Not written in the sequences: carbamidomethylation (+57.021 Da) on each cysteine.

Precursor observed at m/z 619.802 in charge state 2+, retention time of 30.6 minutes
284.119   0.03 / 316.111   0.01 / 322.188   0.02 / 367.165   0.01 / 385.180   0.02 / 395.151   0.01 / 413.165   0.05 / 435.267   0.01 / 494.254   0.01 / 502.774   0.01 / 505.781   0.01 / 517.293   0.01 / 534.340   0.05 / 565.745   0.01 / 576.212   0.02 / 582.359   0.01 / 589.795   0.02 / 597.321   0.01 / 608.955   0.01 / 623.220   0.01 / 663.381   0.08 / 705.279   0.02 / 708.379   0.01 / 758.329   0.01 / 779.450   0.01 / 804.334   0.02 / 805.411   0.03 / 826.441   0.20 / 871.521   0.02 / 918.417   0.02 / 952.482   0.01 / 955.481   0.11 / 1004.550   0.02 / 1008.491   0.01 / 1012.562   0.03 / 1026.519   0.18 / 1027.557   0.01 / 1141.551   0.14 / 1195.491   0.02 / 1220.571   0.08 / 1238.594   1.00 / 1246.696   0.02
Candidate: PDAEYEVIFR - 0.99
Chemical formula: C57H83N13O18; Matched intensity: 80%; Backbone bonds with an ion: 8 of 9; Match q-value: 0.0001; Order taken from the database: F9-R10
Ions assigned: 284.119 (b_3); 316.111 (int(DAE)); 322.188 (y_2); 395.151 (b_4-18); 413.165 (b_4); 435.267 (y_3); 534.340 (y_4); 663.381 (y_5); 705.279 (b_6); 804.334 (b_7); 826.441 (y_6); 955.481 (y_7); 1026.519 (y_8); 1141.551 (y_9); 1238.594 (precursor)

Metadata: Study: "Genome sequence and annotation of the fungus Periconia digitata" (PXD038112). The sample originates from Periconia digitata. Sample details: strain: Y3 (CNCM I-4278); material: mycelium. Enzyme: trypsin. Acquisition instrument: timsTOF Pro.